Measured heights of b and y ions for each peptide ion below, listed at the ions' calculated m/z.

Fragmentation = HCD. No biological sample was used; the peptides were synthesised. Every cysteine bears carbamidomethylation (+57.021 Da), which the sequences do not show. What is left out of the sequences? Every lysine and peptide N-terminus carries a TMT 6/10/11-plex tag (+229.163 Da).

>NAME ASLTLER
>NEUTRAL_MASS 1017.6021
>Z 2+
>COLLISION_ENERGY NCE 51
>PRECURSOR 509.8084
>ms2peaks
175.119; I=100 <y1>
301.207; I=28 <b1>
304.162; I=6 <y2>
388.239; I=63 <b2>
417.246; I=6 <y3>
501.323; I=38 <b3>
518.293; I=4 <y4>
602.371; I=21 <b4>
631.377; I=2 <y5>

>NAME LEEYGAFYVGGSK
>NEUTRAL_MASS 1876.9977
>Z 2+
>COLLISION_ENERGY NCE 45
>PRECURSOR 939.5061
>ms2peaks
343.254; I=77 <b1>
376.276; I=24 <y1>
463.308; I=12 <y2>
472.297; I=100 <b2>
520.329; I=14 <y3>
577.351; I=38 <y4>
601.339; I=85 <b3>
676.419; I=16 <y5>
764.403; I=32 <b4>
821.424; I=74 <b5>
839.482; I=7 <y6>
892.461; I=45 <b6>
986.551; I=2 <y7>
1039.530; I=14 <b7>
1057.588; I=1 <y8>
1114.609; I=1 <y9>
1202.593; I=2 <b8>

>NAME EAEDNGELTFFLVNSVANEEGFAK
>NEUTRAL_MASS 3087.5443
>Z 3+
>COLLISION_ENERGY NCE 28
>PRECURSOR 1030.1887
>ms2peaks
376.276; I=54 <y1>
447.313; I=61 <y2>
594.381; I=15 <y3>
651.403; I=53 <y4>
780.445; I=49 <y5>
909.488; I=17 <y6>
974.426; I=25 <b7>
1023.531; I=59 <y7>
1087.510; I=37 <b8>
1094.568; I=100 <y8>
1188.558; I=29 <b9>
1193.636; I=24 <y9>
1280.668; I=24 <y10>
1335.627; I=54 <b10>
1394.711; I=41 <y11>
1482.695; I=24 <b11>

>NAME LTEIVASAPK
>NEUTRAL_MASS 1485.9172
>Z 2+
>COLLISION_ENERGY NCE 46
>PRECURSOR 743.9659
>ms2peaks
343.254; I=44 <b1>
376.276; I=23 <y1>
444.302; I=30 <b2>
473.328; I=69 <y2>
544.366; I=8 <y3>
573.345; I=100 <b3>
631.398; I=7 <y4>
686.429; I=42 <b4>
702.435; I=6 <y5>
785.497; I=21 <b5>
801.503; I=3 <y6>
856.534; I=11 <b6>
943.566; I=4 <b7>

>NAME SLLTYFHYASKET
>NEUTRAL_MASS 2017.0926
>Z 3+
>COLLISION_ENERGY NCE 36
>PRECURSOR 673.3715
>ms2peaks
120.066; I=2 <y1>
317.202; I=5 <b1>
430.286; I=14 <b2>
532.782; I=20 <y7++>
543.370; I=29 <b3>
546.308; I=46 <b7++>
606.366; I=11 <y3>
627.840; I=11 <b8++>
644.418; I=69 <b4>
663.358; I=13 <b9++>
693.398; I=50 <y4>
706.874; I=2 <b10++>
764.435; I=100 <y5>
807.481; I=89 <b5>
927.498; I=90 <y6>
954.550; I=91 <b6>
1064.557; I=14 <y7>
1091.609; I=4 <b7>
1211.626; I=3 <y8>

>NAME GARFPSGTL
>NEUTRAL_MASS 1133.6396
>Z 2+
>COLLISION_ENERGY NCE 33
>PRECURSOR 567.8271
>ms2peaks
132.102; I=39 <y1>
233.150; I=61 <y2>
287.192; I=15 <b1>
290.171; I=11 <y3>
331.203; I=50 <b4++>
358.229; I=11 <b2>
379.729; I=9 <b5++>
423.245; I=22 <b6++>
451.756; I=30 <b7++>
474.256; I=83 <y5>
502.280; I=100 <b8++>
514.330; I=24 <b3>
621.324; I=37 <y6>
661.398; I=13 <b4>
777.425; I=7 <y7>
902.505; I=11 <b7>

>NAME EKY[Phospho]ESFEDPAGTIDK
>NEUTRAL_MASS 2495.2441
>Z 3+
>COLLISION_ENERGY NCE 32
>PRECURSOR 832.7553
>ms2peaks
359.213; I=2 <b1>
376.276; I=18 <y1>
465.777; I=10 <y7++>
491.303; I=10 <y2>
523.290; I=2 <y8++>
544.775; I=5 <b4++>
588.291; I=3 <b5++>
604.387; I=7 <y3>
661.825; I=4 <b6++>
705.434; I=5 <y4>
726.347; I=15 <b7++>
762.456; I=14 <y5>
783.860; I=100 <b8++>
867.905; I=7 <b10++>
896.416; I=3 <b11++>
930.546; I=37 <y7>
1045.573; I=4 <y8>
1060.995; I=2 <b14++>
1174.615; I=1 <y9>
1451.686; I=1 <b7>
1566.713; I=4 <b8>

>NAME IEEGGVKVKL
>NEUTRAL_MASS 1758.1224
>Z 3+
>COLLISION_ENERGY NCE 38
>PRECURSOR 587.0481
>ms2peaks
132.102; I=3 <y1>
343.254; I=22 <b1>
472.297; I=18 <b2>
489.360; I=14 <y2>
522.881; I=3 <y5++>
579.902; I=33 <y7++>
586.358; I=100 <b7++>
588.428; I=9 <y3>
601.339; I=11 <b3>
635.892; I=12 <b8++>
644.424; I=26 <y8++>
658.361; I=3 <b4>
708.945; I=47 <y9++>
715.382; I=5 <b5>
814.451; I=4 <b6>
945.686; I=4 <y4>

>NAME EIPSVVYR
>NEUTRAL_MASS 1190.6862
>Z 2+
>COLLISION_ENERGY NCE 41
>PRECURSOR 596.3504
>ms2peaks
175.119; I=71 <y1>
338.182; I=11 <y2>
359.213; I=100 <b1>
437.251; I=6 <y3>
472.297; I=69 <b2>
536.319; I=5 <y4>
569.350; I=5 <b3>
623.351; I=5 <y5>
656.382; I=56 <b4>
720.404; I=53 <y6>
755.450; I=50 <b5>
833.488; I=37 <y7>
854.518; I=17 <b6>